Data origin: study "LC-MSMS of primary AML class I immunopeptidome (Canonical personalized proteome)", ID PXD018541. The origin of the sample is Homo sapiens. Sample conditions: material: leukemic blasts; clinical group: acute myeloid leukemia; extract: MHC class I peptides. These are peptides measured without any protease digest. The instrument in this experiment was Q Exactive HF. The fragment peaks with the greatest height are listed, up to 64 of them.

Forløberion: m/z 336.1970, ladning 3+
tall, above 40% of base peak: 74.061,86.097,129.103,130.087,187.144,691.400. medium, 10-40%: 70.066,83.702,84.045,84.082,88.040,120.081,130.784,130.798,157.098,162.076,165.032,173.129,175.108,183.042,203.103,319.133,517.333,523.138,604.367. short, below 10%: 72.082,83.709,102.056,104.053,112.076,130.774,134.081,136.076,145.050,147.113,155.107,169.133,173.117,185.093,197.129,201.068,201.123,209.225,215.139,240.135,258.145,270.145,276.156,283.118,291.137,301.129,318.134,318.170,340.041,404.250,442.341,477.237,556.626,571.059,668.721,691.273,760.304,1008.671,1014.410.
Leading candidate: TTLSSLKEK (confidence 99%)
Mods: none
Chemical formula: C43H79N11O16
Bonds covered: 7 of 8
Protein's organism: Homo sapiens
Precursor neutral mass: 1005.569 Da
Identified fragments:
Imm-L/I	86.097
y1^2	74.061
y6	691.400
TL-CO internal	187.144
y1-H2O	129.103
y1-NH3	130.087
Imm-E-H2O	84.045
Imm-K-NH3	84.082
LS-CO internal	173.129
y5	604.367
a2	175.108
b2	203.103
y4	517.333
TL-H2O internal	197.129
y3	404.250
y1	147.113
y2-H2O	258.145
LS internal	201.123
y2	276.156
TL internal	215.139
Imm-E	102.056
b2-H2O	185.093